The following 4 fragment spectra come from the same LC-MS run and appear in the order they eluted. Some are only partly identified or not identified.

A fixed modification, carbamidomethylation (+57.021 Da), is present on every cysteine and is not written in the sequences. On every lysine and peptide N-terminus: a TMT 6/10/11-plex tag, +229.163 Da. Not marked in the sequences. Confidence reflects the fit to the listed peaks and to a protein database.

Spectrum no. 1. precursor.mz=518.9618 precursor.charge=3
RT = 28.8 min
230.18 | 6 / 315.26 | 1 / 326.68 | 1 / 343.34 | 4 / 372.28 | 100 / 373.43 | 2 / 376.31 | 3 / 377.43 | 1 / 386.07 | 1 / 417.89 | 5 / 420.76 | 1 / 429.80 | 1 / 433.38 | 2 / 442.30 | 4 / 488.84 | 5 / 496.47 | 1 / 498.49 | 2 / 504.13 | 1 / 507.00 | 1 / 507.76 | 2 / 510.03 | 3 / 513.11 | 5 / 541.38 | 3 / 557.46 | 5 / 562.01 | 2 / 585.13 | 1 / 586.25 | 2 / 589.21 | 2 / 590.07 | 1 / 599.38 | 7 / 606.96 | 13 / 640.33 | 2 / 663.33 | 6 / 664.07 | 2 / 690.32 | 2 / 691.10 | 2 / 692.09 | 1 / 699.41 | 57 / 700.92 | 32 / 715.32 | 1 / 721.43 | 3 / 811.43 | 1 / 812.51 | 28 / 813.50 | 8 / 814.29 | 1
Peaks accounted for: 343.34 = b1, 376.31 = y1, 417.89 = b6(2+), 433.38 = y2, 442.30 = b2, 541.38 = b3, 557.46 = y9(2+), 606.96 = y10(2+), 640.33 = b4, 721.43 = y5
Top hit: LVVVGDGACGK plus a sodium ion in place of a proton (+21.982 Da), site not determined
Match confidence: about even, 40%
Alternatives: another sequence or form, about even, 60%

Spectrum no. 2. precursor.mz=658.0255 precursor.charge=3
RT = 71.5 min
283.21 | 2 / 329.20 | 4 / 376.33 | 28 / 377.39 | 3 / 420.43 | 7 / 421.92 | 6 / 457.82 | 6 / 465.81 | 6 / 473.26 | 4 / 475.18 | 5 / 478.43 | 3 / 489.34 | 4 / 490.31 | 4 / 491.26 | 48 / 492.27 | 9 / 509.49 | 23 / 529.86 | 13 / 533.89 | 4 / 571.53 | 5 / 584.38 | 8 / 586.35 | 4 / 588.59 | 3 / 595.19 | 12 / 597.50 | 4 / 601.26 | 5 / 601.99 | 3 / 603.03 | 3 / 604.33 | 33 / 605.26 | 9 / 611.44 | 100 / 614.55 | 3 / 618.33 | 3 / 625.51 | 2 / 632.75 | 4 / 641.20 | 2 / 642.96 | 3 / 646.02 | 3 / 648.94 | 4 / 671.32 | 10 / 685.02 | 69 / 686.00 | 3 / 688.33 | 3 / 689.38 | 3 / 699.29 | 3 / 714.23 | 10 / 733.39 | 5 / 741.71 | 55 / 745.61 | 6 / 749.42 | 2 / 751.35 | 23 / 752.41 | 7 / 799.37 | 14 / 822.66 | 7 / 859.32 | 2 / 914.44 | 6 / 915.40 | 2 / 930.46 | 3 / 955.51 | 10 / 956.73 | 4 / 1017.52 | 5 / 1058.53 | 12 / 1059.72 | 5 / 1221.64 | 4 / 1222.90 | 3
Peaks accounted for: 376.33 = y1 or y4(2+), 465.81 = b6(2+), 473.26 = y2-18, 491.26 = y2, 492.27 = y2+i, 529.86 = b7(2+), 584.38 = b3, 586.35 = y3-18, 604.33 = y3, 605.26 = y3+i, 611.44 = b8(2+), 671.32 = a4, 685.02 = b9(2+), 733.39 = y4-18, 741.71 = b10(2+), 751.35 = y4 or y10(2+), 914.44 = y5, 915.40 = y5+i, 930.46 = b6, 1058.53 = b7, 1059.72 = b7+i, 1221.64 = b8
Top hit: QLIDCAQYFLDK
Match confidence: almost certain, 99%

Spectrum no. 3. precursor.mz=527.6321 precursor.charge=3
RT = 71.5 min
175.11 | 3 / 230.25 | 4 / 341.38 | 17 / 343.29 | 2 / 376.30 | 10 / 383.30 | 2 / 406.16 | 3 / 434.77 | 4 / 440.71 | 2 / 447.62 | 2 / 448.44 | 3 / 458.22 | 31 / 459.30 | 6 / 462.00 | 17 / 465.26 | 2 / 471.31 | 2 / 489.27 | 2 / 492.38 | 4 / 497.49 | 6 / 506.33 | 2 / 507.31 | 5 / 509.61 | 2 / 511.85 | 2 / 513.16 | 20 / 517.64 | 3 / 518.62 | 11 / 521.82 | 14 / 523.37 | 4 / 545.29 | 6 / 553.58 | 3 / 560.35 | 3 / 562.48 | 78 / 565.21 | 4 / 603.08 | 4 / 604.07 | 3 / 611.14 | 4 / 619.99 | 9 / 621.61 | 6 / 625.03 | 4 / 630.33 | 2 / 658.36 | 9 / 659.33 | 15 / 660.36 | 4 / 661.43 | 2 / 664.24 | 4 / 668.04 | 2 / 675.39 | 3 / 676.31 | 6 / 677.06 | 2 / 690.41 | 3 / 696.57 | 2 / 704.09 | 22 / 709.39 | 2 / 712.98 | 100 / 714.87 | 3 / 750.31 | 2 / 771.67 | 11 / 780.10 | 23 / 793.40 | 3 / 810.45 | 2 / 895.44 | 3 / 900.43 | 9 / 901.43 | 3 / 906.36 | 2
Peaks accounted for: 175.11 = y1, 343.29 = b1, 458.22 = b2, 459.30 = b2+i, 462.00 = b6(2+) or y8(2+), 518.62 = y9(2+), 521.82 = precursor-18(3+), 545.29 = b3, 560.35 = y5, 562.48 = y10(2+), 619.99 = y11(2+), 658.36 = b4, 659.33 = y6, 660.36 = y6+i, 675.39 = b10(2+), 704.09 = b11(2+), 810.45 = y7
Top hit: IDSILEVVQTGR + a sodium ion in place of a proton (+21.982 Da) (site open)
Match confidence: highly likely, 90%

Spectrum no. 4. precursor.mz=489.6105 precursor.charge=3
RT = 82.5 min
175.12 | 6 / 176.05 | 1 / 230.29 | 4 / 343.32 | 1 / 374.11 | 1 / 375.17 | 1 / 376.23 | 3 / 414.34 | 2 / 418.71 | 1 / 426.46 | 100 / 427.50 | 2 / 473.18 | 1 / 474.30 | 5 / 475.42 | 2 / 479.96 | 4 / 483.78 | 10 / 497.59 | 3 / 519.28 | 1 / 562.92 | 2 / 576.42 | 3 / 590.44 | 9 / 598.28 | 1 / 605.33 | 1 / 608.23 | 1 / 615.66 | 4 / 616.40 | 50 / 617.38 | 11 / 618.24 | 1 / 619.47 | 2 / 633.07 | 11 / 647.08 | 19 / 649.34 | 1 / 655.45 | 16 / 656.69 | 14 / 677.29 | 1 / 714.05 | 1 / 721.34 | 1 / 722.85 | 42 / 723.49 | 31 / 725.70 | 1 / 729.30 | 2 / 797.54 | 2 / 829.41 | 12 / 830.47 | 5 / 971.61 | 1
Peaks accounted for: 175.12 = y1, 426.46 = y6(2+), 474.30 = y3, 497.59 = b7(2+), 590.44 = b8(2+), 616.40 = b4, 617.38 = b4+i, 647.08 = b9(2+)
Top hit: LASDLLEWIR and a sodium ion in place of a proton (+21.982 Da), position not fixed by the fragments
Match confidence: highly likely, 90%

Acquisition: The sample analysed here came from Homo sapiens. Sample conditions: material: cells (streptavidin-enriched proximity-labeled proteins); genotype: doxycycline-inducible AT1R-APEX overexpression; extract: biotin-streptavidin enrichment; method: TMT multiplexed labeling, Orbitrap. Peptides were produced with trypsin as the protease. The experiment used CID for fragmentation. Low-resolution MS/MS; allow 0.5 m/z on fragment masses.